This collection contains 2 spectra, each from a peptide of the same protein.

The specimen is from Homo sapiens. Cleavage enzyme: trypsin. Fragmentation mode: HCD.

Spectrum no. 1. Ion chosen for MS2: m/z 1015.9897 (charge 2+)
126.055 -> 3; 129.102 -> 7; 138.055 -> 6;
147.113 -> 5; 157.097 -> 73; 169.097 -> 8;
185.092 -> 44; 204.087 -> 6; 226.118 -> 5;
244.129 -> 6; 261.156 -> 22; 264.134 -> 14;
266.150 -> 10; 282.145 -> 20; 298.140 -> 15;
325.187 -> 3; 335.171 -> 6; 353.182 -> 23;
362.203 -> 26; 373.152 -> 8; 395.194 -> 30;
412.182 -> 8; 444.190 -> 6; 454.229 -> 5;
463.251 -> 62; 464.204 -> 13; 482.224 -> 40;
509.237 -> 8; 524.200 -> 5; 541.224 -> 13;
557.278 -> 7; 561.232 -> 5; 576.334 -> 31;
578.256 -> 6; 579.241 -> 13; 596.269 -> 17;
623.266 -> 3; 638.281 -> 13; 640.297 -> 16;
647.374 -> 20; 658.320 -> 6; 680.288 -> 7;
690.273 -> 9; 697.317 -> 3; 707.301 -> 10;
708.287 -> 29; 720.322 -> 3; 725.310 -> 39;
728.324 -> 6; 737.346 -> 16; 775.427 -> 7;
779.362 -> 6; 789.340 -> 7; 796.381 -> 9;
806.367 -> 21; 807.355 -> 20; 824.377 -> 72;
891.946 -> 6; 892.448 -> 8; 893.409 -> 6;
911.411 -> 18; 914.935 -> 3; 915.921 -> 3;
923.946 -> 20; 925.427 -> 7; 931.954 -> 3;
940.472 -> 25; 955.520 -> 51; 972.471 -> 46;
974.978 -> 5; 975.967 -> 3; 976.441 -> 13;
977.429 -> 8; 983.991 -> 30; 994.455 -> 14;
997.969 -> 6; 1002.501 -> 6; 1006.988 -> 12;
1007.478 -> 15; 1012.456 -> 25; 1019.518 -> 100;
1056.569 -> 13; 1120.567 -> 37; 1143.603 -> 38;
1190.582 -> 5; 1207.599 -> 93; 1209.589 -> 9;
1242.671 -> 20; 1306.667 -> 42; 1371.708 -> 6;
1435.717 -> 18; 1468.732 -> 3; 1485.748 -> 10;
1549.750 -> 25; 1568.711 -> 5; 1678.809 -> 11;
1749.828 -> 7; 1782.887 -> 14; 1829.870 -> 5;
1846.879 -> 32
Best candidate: SPPAENEVSTPM[+15.9949]QALTTNK - 99%
Fragment annotation: y1-H2O (129.102) | y1 (147.113) | a2 (157.097) | int(PA) (169.097) | b2 (185.092) | y2-NH3 (244.129) | y2 (261.156) | b3-H2O (264.134) | int(PPA) (266.150) | b3 (282.145) | int(PAE) (298.140) | a4 (325.187) | b4-H2O (335.171) | b4 (353.182) | y3 (362.203) | int(PM[+15.9949]Q) (373.152) | int(PPAE) (395.194) | int(PAEN) (412.182) | int(PM[+15.9949]QA) (444.190) | a5 (454.229) | y4 (463.251) | b5 (482.224) | int(PPAEN) (509.237) | int(PAENE) (541.224) | int(PM[+15.9949]QAL) (557.278) | y5 (576.334) | b6-H2O (578.256) | b6-NH3 (579.241) | b6 (596.269) | int(PPAENE) (638.281) | int(PAENEV) (640.297) | y6 (647.374) | int(PM[+15.9949]QALT) (658.320) | a7 (697.317) | b7-H2O (707.301) | b7-NH3 (708.287) | b7 (725.310) | y7 (775.427) | a8 (796.381) | b8-H2O (806.367) | b8-NH3 (807.355) | b8 (824.377) | y17-CH4SO^2 (891.946) | y17-CH4SO^2 isotope (892.448) | b9 (911.411) | y17-H2O^2 (914.935) | y17^2 (923.946) | y18-CH4SO^2 (940.472) | y9-CH4SO (955.520) | y18^2 (972.471) | precursor-CH4SO^2 (983.991) | b10-H2O (994.455) | y9-NH3 (1002.501) | precursor-H2O^2 (1006.988) | precursor-NH3^2 (1007.478) | b10 (1012.456) | y9 (1019.518) | y10-CH4SO (1056.569) | y10 (1120.567) | y11-CH4SO (1143.603) | y11-NH3 (1190.582) | y11 (1207.599) | y12-CH4SO (1242.671) | y12 (1306.667) | y13-CH4SO (1371.708) | y13 (1435.717) | y14-CH4SO (1485.748) | y14 (1549.750) | y15 (1678.809) | y16 (1749.828) | y17-CH4SO (1782.887) | y17-NH3 (1829.870) | y17 (1846.879)

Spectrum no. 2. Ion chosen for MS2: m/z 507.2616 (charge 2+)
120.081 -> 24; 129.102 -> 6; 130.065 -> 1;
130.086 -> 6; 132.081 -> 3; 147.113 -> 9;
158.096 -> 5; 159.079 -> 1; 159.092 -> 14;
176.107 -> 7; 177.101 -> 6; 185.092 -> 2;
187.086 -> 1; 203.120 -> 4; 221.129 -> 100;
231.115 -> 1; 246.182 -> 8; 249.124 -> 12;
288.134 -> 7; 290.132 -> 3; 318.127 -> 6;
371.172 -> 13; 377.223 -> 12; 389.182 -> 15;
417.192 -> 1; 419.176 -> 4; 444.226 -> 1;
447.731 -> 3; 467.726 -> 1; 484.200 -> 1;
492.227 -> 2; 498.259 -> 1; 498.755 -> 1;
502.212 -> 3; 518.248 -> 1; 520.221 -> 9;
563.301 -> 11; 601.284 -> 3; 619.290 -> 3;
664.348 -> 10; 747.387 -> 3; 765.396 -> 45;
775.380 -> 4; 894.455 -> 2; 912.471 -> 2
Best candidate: TFTTWMVK - 99%
Fragment annotation: imm F (120.081) | y1-H2O (129.102) | y1-NH3 (130.086) | y1 (147.113) | imm W (159.092) | a2 (221.129) | b2-H2O (231.115) | y2 (246.182) | b2 (249.124) | int(TW) (288.134) | int(WM-CO) (290.132) | int(WM) (318.127) | int(TTW-H2O) (371.172) | y3 (377.223) | int(TTW) (389.182) | int(TWM) (419.176) | y7-H2O^2 (447.731) | precursor-H2O^2 (498.259) | int(TWMV) (518.248) | int(TTWM) (520.221) | y4 (563.301) | b5-H2O (619.290) | y5 (664.348) | y6-H2O (747.387) | y6 (765.396) | y7-H2O (894.455) | y7 (912.471)

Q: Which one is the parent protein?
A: Interleukin-6 receptor subunit alpha (IL6R, P08887).

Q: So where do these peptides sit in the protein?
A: TFTTWMVK (264-271), SPPAENEVSTPMQALTTNK (320-338).

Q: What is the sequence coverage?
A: 27 out of 468 residues (6%).